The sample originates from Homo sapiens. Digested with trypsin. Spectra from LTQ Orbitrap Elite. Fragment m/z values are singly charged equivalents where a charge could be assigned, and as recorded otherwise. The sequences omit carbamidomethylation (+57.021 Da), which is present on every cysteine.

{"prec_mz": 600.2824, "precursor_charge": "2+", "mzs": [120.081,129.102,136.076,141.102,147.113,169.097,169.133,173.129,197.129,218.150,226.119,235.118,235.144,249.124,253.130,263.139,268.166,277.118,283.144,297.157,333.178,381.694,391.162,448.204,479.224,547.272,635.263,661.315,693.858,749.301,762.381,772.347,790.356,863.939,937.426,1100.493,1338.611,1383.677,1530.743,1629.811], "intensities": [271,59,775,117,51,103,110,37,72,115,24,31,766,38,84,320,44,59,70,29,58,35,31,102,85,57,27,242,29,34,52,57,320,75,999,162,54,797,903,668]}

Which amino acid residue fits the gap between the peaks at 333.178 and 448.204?
That is a gap of 115.026, so it matches aspartate (D) (residue mass 115.027).

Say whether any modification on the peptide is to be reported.
No reportable modification.

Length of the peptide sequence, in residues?
Peptide length = 10 residues.

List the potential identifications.
1. VYFENVDDAK - very high, 99%

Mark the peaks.
147.113 y1 | 218.150 y2 | 333.178 y3 | 448.204 y4 | 547.272 y5 | 661.315 y6 | 790.356 y7 | 937.426 y8 | 1100.493 y9 | 263.139 b2 | 129.102 y1-H2O | 772.347 y7-H2O | 235.144 a2 | 249.124 int(FE-CO) | 277.118 int(FE) | 391.162 int(FEN) | 120.081 imm. F | 136.076 imm. Y

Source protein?
Transformer-2 protein homolog beta (TRA2B, P62995), residues 164 to 173.

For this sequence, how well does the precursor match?
The m/z calculates to 600.2826, so the error is -0.3 ppm.